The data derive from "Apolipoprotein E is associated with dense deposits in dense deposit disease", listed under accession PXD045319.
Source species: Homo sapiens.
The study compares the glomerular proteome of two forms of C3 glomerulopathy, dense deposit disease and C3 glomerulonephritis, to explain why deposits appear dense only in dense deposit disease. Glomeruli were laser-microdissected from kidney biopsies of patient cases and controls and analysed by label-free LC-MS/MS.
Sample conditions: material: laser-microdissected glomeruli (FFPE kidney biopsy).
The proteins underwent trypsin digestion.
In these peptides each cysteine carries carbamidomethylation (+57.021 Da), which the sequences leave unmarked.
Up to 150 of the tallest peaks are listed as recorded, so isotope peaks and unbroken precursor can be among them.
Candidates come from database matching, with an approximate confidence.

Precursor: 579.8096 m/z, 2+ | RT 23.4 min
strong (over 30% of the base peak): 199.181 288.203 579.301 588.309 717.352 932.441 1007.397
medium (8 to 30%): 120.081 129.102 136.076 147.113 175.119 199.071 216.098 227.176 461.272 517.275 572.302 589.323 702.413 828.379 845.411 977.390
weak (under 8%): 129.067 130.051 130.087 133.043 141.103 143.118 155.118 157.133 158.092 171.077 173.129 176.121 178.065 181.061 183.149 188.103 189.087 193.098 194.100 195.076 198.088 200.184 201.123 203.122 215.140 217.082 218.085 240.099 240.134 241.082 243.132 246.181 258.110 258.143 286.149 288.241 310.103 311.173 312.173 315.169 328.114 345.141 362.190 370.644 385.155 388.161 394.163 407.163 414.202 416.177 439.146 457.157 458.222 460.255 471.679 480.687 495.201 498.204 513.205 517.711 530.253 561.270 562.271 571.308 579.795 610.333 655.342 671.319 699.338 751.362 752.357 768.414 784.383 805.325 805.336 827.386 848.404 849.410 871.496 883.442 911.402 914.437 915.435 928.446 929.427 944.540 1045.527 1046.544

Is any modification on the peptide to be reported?
No, there is none to report.

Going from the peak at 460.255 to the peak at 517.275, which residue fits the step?
The gap amounts to 57.020; the matching residue is glycine (G) at residue mass 57.021.

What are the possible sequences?
1) LLSQEAGGDLR [99%]

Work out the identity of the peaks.
m/z 932.441: y9
m/z 199.181: a2
m/z 288.203: y2
m/z 717.352: y7
m/z 588.309: y6
m/z 517.275: y5
m/z 227.176: b2
m/z 216.098: internal-SQ
m/z 845.411: y8
m/z 175.119: y1
m/z 828.379: y8-NH3
m/z 1045.527: y10
m/z 414.202: y8-H2O²⁺
m/z 345.141: internal-SQE
m/z 200.184: a2 13C
m/z 699.338: y7-H2O
m/z 173.129: internal-LS-CO
m/z 198.088: internal-SQ-H2O
m/z 571.308: b5
m/z 416.177: internal-SQEA
m/z 201.123: internal-LS
m/z 914.437: y9-H2O
m/z 460.255: y4
m/z 176.121: y1 13C
m/z 458.222: internal-LSQE
m/z 129.067: internal-AG
m/z 188.103: internal-SQ-CO
m/z 258.110: internal-QE
m/z 286.149: y6-NH3²⁺
m/z 158.092: y1-NH3
m/z 240.099: internal-QE-H2O